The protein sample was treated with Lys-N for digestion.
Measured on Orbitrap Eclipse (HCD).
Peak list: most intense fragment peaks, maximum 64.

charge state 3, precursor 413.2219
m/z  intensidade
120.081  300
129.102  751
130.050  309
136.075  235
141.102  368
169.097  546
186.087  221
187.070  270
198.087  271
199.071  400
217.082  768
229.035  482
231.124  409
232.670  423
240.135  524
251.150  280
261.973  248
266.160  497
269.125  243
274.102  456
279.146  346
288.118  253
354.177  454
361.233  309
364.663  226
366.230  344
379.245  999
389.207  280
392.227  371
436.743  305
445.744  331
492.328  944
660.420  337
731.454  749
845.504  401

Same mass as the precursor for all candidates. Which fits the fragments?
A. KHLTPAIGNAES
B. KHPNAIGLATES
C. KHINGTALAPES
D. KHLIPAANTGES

Selected: D, KHLIPAANTGES. Per candidate, the matched b and y ions number 2 for A, 1 for B, 2 for C and 7 for D.

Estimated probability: 99%
Peak annotations: {"266.16": "b2", "379.25": "b3", "492.33": "b4", "660.42": "b6", "731.45": "b7", "366.23": "b7++", "845.50": "b8", "217.08": "y2-H2O", "274.10": "y3-H2O", "361.23": "b3-H2O", "240.14": "internal PAA", "288.12": "internal TGE", "354.18": "internal PAAN"}